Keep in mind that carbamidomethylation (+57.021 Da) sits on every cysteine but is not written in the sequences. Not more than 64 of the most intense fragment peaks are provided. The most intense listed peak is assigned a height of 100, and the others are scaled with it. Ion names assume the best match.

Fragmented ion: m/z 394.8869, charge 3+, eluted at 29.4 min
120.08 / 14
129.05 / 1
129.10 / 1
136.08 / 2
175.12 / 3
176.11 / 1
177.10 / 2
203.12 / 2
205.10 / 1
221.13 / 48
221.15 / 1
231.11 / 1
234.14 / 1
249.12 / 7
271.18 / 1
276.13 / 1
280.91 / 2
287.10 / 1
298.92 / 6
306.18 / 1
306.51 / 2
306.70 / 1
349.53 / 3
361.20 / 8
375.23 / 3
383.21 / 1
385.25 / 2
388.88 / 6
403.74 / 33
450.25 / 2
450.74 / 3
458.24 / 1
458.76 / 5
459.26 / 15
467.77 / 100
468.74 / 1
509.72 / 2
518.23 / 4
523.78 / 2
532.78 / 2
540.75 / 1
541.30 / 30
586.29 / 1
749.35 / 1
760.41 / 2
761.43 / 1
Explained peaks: 467.77 y8++ | 221.13 a2 | 403.74 y7++ | 541.30 y9++ | 459.26 y8-NH3++ | 120.08 imm(F) | 361.20 y9+++ | 249.12 b2 | 388.88 precursor-H2O+++ | 375.23 y6++ | 175.12 y1 | 385.25 y3 | 532.78 y9-NH3++ | 306.70 y5++ | 231.11 b2-H2O | 276.13 internal-FQ | 271.18 y4++
Best hit: TFQGHARPIR
How sure: 99%
Alternative assignments: none found
PTMs: none
Precursor mass error: -2.5 ppm
Matched intensity: 83%
Bond coverage: 8 of 9
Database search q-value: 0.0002
From protein: Pre-mRNA-processing factor 17 (prp17, O43071)
Position in protein: 305-314
Species: Schizosaccharomyces pombe
Precursor neutral mass: 1181.639 Da

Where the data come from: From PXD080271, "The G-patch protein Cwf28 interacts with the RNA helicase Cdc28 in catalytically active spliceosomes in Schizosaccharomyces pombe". In terms of species, the sample is from Schizosaccharomyces pombe. The sample: strain: h- cwf28-TAP::KanMX4; genotype: Cwf28 C-terminally TAP-tagged; material: tandem affinity purification eluate from cells; treatment: bait: Cwf28-TAP; medium: YE + 5S, 32 °C; extract: tandem affinity purification, tryptic digest. The proteins had been digested by trypsin. The measurements used LTQ Orbitrap Elite as the mass spectrometer and HCD for fragmentation.